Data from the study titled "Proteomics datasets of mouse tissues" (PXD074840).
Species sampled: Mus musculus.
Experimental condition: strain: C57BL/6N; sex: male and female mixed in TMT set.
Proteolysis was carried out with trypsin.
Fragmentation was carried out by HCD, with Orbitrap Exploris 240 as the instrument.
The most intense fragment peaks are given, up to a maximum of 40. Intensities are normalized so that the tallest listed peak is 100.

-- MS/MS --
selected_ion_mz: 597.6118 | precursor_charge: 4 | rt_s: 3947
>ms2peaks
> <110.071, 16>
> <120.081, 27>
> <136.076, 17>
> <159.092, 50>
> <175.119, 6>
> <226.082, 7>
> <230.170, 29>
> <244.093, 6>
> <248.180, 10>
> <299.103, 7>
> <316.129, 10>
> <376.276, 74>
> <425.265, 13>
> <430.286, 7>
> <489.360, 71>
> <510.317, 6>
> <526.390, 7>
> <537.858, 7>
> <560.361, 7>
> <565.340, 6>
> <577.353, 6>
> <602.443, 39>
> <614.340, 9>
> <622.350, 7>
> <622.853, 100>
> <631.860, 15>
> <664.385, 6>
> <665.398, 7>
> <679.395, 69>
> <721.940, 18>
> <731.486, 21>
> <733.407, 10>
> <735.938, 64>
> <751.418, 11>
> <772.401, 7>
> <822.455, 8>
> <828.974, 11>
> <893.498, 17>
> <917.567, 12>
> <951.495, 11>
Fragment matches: y1 +K[+229.1629] 376.276 | y2 +L 489.360 | y3 +I 602.443 | y4 +E 731.486 | y5 +W 917.567 | b6 2+ 565.340 | b7 2+ +D 622.853 | b8 2+ +L 679.395 | b9 2+ +I 735.938 | b10 2+ +W 828.974 | b11 2+ +E 893.498 | b7-NH3 2+ 614.340 | internal-WE 316.129 | imm W 159.092 | whole tag 230.170
Best hit: [+229.1629]-KNNGK[+229.1629]EDLIWEILK[+229.1629] [80%]; K[+229.1629]NNGK[+229.1629]EDLIWEILK[+229.1629] [20%]
Protein: Serotransferrin (Tf, Q921I1)
Protein positions: 274-287
Observed mass: 2386.418 Da